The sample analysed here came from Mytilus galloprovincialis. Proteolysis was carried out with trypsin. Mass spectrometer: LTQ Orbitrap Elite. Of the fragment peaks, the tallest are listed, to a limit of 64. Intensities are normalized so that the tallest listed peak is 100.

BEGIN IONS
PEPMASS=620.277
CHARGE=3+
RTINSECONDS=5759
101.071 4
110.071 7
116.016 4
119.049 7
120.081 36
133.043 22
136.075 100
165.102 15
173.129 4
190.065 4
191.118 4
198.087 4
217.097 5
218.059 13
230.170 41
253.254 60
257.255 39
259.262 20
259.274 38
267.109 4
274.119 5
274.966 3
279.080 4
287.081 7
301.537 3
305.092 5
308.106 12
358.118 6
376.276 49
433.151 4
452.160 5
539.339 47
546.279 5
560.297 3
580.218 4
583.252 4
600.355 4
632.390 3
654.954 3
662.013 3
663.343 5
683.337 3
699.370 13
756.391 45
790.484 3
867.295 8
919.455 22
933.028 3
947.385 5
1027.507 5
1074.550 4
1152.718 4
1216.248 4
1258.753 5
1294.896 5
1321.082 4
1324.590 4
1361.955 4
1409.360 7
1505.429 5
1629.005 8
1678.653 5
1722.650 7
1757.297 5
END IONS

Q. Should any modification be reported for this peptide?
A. Yes. Reportable: carbamidomethylation on C2, carbamidomethylation on C7, carbamidomethylation on C12 and a TMT 6/10/11-plex tag on K14.

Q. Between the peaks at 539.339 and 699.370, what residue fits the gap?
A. Observed difference: 160.031. Matching residue: cysteine (C) with carbamidomethylation. Residue mass: 160.031.

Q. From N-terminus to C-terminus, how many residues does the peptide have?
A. 14 residues long.

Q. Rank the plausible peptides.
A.
1. FC[+57.0215]GSAGC[+57.0215]SLYGC[+57.0215]YK[+229.1629] [99%]

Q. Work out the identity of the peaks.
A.
- y1, 376.276
- y2, 539.339
- y3, 699.370
- y4, 756.391
- y5, 919.455
- b2, 308.106
- b4, 452.160
- b6, 580.218
- internal C[+57.0215]G-CO, 190.065
- internal C[+57.0215]G, 218.059
- internal C[+57.0215]GS-H2O, 287.081
- internal C[+57.0215]GS, 305.092
- Imm-F, 120.081
- Imm-C(cam), 133.043
- Imm-Y, 136.075
- tag ion, 230.170

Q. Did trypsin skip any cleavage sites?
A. No site was missed.

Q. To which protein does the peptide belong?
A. Myticin C (mync_MYTGA, A7DWX0), residues 33 to 46; it is shared, with other genes numbering 34.

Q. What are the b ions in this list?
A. b2, b4 and b6.